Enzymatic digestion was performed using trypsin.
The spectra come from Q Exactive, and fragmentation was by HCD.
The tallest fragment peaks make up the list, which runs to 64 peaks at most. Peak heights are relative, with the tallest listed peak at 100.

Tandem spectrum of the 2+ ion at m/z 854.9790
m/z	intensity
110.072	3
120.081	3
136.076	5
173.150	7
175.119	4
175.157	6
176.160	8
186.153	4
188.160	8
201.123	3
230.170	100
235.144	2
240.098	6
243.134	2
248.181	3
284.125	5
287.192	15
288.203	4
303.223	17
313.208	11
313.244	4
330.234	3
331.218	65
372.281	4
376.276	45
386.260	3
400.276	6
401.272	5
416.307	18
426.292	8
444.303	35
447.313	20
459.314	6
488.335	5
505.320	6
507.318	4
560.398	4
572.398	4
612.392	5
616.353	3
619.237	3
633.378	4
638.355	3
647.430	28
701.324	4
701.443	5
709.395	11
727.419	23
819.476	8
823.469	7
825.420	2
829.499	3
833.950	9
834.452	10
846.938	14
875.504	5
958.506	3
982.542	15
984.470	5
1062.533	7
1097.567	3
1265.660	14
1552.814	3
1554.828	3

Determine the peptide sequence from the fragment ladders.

The precursor, m/z 854.9790 with charge state 2+, has neutral mass 1707.943 Da.

y series from the C-terminal end, starting value H2O + H+ (19.018):
y1 376.276: +357.258 = K(+229.16)
y2 447.313: +71.037 = A
y3 560.398: +113.085 = L/I
y4 647.430: +87.032 = S
y6 819.476: +172.046 = possibly D + G (order not shown)
y7 982.542: +163.066 = Y
y8 1097.567: +115.025 = D
y10 1265.660: +168.093 = possibly A + P (order not shown)
Mass difference, last y ion to MH+: 443.29 = possibly L/I + T, after taking off the terminal +229.16 (order not shown)

b ladder, starting at 1.007 for a proton, read from the N-terminus:
b1 331.218: +330.211 = T with the terminal +229.16
b2 444.303: +113.085 = L/I
b4 612.392: +168.089 = possibly A + P (order not shown)
b5 727.419: +115.027 = D
b ion 1062.533: +335.114 = a gap (residues unknown)

Together the steps give [TMT6plex]-TL{168.089}DY{172.046}SLAK[TMT6plex], with each open stretch written as its mass. L = Leu or Ile.

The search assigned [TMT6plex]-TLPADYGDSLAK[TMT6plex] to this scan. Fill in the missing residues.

168.089 = PA (calculated 168.090)
172.046 = GD (calculated 172.048)
The peptide's calculated mass is 1707.945 Da.

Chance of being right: 99%
Peak assignments: imm(Y) at 136.076, SL internal at 201.123, intact tag at 230.170, PAD internal at 284.125, a1 at 303.223, b1 at 331.218, y1 at 376.276, a2 at 416.307, b2-18 at 426.292, b2 at 444.303, y2 at 447.313, y3 at 560.398, b4 at 612.392, PADYGD internal at 619.237, y4 at 647.430, b5 at 727.419, y6 at 819.476, y7 at 982.542, b8 at 1062.533, y8 at 1097.567, y10 at 1265.660